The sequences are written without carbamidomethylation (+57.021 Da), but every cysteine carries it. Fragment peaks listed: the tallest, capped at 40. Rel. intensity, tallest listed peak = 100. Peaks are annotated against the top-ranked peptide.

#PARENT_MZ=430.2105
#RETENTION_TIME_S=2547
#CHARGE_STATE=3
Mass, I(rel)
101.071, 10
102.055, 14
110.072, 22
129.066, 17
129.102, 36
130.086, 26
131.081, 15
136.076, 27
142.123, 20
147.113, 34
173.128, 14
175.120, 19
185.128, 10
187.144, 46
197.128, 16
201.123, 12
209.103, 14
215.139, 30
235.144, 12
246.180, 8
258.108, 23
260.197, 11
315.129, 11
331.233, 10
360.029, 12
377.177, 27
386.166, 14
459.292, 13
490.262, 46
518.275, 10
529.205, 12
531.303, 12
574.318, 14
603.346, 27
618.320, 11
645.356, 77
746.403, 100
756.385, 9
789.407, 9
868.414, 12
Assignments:
- y1, 175.120
- y5, 618.320
- y7, 868.414
- a2, 131.081
- imm E, 102.055
- imm Y, 136.076
Interpretation: SAYVSYDAEKR [90%]
Modified residues: none | Monoisotopic mass: 1287.6095 Da | Mass error: +0.1 ppm | Explained intensity: 11% | Backbone bonds with an ion: 3 of 10 | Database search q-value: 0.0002 | From protein: Transmembrane protein 106B (Tmem106b, Q80X71) | Protein positions: 131-141 | Taxon: Mus musculus | Observed mass: 1287.610 Da

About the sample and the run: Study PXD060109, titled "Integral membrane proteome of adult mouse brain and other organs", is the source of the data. Organism of origin: Mus musculus. Experimental condition: genotype: wild type; material: skeletal muscle; extract: integral membrane fraction (carbonate-extracted); time: adult. Digestion was done with trypsin.